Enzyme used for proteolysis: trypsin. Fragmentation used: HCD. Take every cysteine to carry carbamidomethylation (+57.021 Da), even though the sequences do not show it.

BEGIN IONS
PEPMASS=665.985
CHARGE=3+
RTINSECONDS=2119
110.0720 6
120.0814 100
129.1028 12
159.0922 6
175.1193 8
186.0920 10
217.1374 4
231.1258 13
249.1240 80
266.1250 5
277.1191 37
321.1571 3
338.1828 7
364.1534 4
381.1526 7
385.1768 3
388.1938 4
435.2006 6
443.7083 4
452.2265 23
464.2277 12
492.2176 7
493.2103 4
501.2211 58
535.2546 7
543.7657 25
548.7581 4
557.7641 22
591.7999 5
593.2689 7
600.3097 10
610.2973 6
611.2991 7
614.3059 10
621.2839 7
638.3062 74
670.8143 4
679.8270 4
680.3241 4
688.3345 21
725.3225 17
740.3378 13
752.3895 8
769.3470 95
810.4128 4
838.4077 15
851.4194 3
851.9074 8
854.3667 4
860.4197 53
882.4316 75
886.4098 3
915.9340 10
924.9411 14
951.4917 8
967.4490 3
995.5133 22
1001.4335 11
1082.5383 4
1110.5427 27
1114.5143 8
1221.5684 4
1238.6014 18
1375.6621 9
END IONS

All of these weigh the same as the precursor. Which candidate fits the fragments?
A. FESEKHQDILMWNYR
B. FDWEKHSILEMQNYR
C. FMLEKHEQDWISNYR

A
Matched b and y ion counts: 26 for A, 4 for B and 5 for C.

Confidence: 0.99
Peak annotations: y1+ 175.1193; y2+ 338.1828; y3+ 452.2265; y4+ 638.3062; y5+ 769.3470; y5++ 385.1768; y6+ 882.4316; y7+ 995.5133; y8+ 1110.5427; y9+ 1238.6014; y10+ 1375.6621; y10++ 688.3345; y11++ 752.3895; y13++ 860.4197; y14++ 924.9411; b2+ 277.1191; b3+ 364.1534; b5+ 621.2839; b7+ 886.4098; b7++ 443.7083; b8+ 1001.4335; b8++ 501.2211; b9+ 1114.5143; b9++ 557.7641; b10++ 614.3059; b11++ 679.8270; y2-NH3+ 321.1571; y3-NH3+ 435.2006; y9-NH3+ 1221.5684; y13-H2O++ 851.4194; y13-NH3++ 851.9074; y14-H2O++ 915.9340; b6-H2O+ 740.3378; b8-H2O++ 492.2176; b9-H2O++ 548.7581; b11-H2O++ 670.8143; a2+ 249.1240; internal HQ 266.1250; internal HQD 381.1526; H immonium 110.0720; F immonium 120.0814; W immonium 159.0922; b11++ 13C 680.3241